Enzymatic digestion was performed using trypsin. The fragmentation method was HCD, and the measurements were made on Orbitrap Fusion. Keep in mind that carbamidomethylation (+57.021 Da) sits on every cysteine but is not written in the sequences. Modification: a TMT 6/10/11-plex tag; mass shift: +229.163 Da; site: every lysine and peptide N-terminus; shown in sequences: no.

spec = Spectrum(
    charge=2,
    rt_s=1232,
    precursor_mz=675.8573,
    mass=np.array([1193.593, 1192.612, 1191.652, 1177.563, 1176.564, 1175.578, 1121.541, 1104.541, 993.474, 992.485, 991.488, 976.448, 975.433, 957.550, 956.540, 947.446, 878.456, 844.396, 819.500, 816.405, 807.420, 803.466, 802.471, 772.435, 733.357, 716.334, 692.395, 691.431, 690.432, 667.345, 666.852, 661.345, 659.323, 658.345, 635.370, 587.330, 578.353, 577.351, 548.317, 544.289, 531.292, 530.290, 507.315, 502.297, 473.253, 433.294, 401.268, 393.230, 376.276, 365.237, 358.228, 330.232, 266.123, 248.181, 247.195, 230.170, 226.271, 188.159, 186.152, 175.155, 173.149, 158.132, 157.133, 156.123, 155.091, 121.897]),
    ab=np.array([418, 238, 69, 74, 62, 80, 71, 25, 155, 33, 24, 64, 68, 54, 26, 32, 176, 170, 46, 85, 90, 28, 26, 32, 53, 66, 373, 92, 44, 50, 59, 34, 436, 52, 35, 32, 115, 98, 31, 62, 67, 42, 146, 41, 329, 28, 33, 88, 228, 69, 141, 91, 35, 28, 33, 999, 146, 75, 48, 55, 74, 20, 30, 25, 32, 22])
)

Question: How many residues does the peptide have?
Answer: It contains 8 residues.

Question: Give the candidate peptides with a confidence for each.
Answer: QDADGQMK - 99%

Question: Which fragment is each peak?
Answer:
230.170	cleaved tag
330.232	a_1
358.228	b_1
376.276	y_1
473.253	b_2
507.315	y_2
544.289	b_3
635.370	y_3
659.323	b_4
666.852	precursor-H2O++
667.345	precursor-NH3++
692.395	y_4
716.334	b_5
807.420	y_5
816.405	a_6
844.396	b_6
878.456	y_6
947.446	a_7
975.433	b_7
976.448	y_7-NH3
993.474	y_7

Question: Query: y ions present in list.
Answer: y1, y2, y3, y4, y5, y6 and y7.

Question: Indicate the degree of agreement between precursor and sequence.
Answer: The theoretical m/z is 675.8580, which gives an error of -1.1 ppm.

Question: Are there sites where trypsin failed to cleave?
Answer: Zero.

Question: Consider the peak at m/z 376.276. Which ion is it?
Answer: m/z 376.276 is assigned as y_1, that is, the last residue (K), charge 1+.